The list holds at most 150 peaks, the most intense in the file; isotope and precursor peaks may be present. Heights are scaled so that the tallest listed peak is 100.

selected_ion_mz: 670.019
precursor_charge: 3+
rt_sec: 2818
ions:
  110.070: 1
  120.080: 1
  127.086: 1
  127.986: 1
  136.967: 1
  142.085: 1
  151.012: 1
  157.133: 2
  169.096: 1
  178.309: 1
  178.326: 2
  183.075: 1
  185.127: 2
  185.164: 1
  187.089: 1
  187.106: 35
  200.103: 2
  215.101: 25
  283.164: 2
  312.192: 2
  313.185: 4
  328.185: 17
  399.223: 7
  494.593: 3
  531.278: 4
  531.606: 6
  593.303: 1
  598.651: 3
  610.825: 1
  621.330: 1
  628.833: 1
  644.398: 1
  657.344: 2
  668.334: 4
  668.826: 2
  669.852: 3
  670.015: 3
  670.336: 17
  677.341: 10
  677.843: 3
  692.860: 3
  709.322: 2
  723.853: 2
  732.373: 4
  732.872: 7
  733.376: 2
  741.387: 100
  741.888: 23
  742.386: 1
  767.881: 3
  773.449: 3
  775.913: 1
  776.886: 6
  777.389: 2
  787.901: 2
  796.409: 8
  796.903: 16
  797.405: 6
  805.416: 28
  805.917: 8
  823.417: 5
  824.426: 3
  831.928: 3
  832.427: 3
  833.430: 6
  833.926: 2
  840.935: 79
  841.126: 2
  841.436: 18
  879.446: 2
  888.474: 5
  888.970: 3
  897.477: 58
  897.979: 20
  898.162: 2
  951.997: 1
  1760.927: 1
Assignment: DVLAQPAGPRDDELLRDK
Confidence: secure
Close rivals: none close
Modifications: none | Elemental formula: C85H142N26O30 | Calculated mass: 2007.0385 Da | Share of listed intensity explained: 80% | Cleavages seen: 9 of 17 | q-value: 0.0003 | Observed mass: 2007.035 Da | Residues whose order the peaks leave open: D1-V2, P9-D11, E13-K18
Ion assignments:
- 157.133: int LA-28
- 169.096: int PA
- 185.127: int LA
- 187.106: a2
- 200.103: int AQ
- 215.101: b2
- 313.185: int LAQ
- 328.185: b3
- 399.223: b4
- 598.651: y16^3+
- 628.833: y10^2+
- 657.344: y11^2+
- 670.015: parent^3+
- 692.860: y12^2+
- 732.872: y13-17^2+
- 733.376: y13-17^2+ isotope
- 741.387: y13^2+
- 741.888: y13^2+ isotope
- 742.386: y13^2+ 2nd isotope
- 773.449: y6
- 796.409: y14-18^2+
- 796.903: y14-17^2+
- 797.405: y14-17^2+ isotope
- 805.416: y14^2+
- 805.917: y14^2+ isotope
- 831.928: y15-18^2+
- 832.427: y15-18^2+ isotope
- 840.935: y15^2+
- 841.436: y15^2+ isotope
- 888.474: y7
- 897.477: y16^2+
- 897.979: y16^2+ isotope

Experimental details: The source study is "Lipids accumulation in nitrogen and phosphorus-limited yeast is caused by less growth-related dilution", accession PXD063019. The study covers Yarrowia lipolytica and Rhodotorula toruloides. Enzyme used for proteolysis: trypsin. How were the ions fragmented? By HCD.